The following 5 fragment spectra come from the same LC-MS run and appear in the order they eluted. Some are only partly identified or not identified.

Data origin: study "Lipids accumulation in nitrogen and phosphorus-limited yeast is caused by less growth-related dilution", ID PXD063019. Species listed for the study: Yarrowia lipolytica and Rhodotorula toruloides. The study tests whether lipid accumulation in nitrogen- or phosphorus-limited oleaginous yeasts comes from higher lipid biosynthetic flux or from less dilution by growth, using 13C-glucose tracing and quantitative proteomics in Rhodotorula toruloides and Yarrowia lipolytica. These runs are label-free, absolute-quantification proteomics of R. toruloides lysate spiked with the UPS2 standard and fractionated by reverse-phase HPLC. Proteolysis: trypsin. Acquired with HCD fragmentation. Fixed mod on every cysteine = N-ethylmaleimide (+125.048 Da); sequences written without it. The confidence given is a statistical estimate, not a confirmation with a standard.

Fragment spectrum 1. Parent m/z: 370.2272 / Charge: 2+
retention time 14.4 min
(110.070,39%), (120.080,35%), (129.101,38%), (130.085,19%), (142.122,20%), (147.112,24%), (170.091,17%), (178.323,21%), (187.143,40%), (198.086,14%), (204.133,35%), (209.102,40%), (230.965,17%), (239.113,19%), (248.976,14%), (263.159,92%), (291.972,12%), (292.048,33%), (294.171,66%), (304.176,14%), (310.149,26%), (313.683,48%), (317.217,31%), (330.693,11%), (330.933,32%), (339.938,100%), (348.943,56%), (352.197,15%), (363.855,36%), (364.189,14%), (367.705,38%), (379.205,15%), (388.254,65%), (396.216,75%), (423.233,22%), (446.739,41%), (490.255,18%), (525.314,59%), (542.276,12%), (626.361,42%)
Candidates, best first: {"LTHALGK": "95%"}
PTMs: none | Backbone bonds with an ion: 6 of 6
Explained peaks:
263.159	y5++
388.254	y4
525.314	y5
313.683	y6++
626.361	y6
187.143	a2
110.070	immonium H
129.101	y1-H2O
204.133	y2
317.217	y3
310.149	internal-THA
147.112	y1
423.233	b4
130.085	y1-NH3
379.205	internal-HALG
352.197	b3

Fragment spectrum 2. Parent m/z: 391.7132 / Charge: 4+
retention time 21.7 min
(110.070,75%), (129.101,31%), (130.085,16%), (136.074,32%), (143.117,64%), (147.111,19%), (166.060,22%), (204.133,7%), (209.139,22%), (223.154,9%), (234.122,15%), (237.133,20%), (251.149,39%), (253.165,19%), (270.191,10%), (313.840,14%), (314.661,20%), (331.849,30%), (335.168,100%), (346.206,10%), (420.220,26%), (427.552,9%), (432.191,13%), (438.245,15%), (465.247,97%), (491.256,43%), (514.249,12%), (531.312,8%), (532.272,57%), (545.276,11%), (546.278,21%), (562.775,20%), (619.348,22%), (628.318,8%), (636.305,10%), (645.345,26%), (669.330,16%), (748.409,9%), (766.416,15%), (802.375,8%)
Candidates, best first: {"GILRPPQSSHAASSR": "98%"}
PTMs: none | Backbone bonds with an ion: 8 of 14
Explained peaks:
465.247	y13+++
110.070	immonium H
143.117	a2
491.256	y5
420.220	y4
562.775	y11++
314.661	y6++
514.249	y10++
427.552	y12+++
628.318	y6
802.375	y8

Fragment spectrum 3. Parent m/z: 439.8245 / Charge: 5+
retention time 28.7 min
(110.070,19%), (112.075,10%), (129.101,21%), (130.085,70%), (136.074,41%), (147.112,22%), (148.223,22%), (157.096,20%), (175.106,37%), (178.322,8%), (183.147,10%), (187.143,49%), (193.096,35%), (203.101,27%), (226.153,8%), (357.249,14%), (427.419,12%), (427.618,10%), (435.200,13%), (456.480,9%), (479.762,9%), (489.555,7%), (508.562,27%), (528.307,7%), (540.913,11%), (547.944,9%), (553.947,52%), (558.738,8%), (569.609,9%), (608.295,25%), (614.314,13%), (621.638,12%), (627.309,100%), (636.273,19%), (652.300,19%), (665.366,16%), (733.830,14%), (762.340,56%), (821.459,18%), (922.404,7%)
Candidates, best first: {"TTIGYGSRDQGTHGVHGNPLK": "99%"}
PTMs: none | Backbone bonds with an ion: 10 of 20
Explained peaks:
627.309	y18+++
130.085	y1-NH3
553.947	y16+++
136.074	immonium Y
175.106	a2
203.101	b2
608.295	y17+++
147.112	y1
129.101	y1-H2O
157.096	internal-GV
110.070	immonium H
821.459	y8
665.366	y6
357.249	y3
614.314	y12-NH3++
479.762	y9++
528.307	y5

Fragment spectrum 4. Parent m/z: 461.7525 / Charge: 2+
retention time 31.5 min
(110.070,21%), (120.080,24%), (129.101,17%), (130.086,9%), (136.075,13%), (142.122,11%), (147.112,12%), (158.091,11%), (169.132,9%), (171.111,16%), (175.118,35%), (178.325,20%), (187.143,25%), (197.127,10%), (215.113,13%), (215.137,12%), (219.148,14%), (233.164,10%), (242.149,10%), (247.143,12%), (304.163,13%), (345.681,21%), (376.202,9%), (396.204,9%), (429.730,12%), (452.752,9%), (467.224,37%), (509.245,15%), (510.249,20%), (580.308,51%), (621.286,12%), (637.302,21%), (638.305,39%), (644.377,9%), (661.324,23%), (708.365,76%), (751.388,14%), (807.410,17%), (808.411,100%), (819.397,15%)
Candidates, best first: {"LTQLYER": "90%"}
PTMs: none | Backbone bonds with an ion: 5 of 6
Explained peaks:
708.365	y5
580.308	y4
467.224	y3
175.118	y1
187.143	a2
345.681	y5-H2O++
136.075	immonium Y
304.163	y2
215.137	b2
158.091	y1-NH3
197.127	b2-H2O
396.204	y6-H2O++
452.752	prec-H2O++

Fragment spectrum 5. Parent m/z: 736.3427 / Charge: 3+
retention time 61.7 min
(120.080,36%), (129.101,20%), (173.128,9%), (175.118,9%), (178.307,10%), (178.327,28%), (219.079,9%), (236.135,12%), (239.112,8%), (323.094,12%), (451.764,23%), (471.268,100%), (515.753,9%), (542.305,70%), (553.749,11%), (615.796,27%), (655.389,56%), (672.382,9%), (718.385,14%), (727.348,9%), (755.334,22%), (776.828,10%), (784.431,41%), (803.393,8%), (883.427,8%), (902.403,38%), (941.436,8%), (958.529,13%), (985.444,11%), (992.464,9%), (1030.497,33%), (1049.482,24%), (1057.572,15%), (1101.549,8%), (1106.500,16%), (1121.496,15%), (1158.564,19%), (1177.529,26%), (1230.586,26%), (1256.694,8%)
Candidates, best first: no confident match